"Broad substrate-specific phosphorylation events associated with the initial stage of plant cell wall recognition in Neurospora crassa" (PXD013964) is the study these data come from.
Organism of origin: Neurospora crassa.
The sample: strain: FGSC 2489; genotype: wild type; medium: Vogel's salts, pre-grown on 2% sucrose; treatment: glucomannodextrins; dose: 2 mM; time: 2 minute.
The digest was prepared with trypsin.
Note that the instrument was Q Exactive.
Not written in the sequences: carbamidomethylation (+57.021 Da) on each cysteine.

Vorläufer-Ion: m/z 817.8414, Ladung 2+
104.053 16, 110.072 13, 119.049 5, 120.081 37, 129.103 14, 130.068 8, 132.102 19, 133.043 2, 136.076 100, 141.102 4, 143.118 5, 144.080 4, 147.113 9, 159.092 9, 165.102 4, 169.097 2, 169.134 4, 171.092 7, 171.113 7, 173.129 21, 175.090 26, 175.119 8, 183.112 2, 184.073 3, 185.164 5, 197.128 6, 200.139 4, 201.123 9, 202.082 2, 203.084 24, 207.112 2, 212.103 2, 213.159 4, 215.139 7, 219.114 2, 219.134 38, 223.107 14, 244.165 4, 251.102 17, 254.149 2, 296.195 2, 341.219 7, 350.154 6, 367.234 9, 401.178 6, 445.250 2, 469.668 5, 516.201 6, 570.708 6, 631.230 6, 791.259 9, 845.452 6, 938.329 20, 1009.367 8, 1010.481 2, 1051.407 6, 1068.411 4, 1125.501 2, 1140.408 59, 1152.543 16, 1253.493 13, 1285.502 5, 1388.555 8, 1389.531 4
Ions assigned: 132.102 y1 +L | 219.134 y2 +S | 1010.481 y8 | 1125.501 y9 +D | 203.084 b2 +MA | 350.154 b3 +F | 1140.408 b9 | 570.708 b9 2+ | 1253.493 b10 +I | 201.123 y2-H2O | 175.090 a2 | 219.114 int. AF | 223.107 int. YS-CO | 251.102 int. YS | 401.178 int. DRE | 516.201 int. DDRE | 104.053 imm. M | 120.081 imm. F | 133.043 imm. C(cam) | 136.076 imm. Y
Shortlist:
* MAFCDDREDIYSL (confidence 99%)
PTMs: only the fixed ones
Chemical formula: C69H103N17O25S2
Mass error: -4.3 ppm
Backbone bonds with an ion: 8 of 12
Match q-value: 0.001
Species: Neurospora crassa
Observed mass: 1633.668 Da
Cleavage: one end was not made by the enzyme
Residues whose order the peaks leave open: M1-A2, D6-D9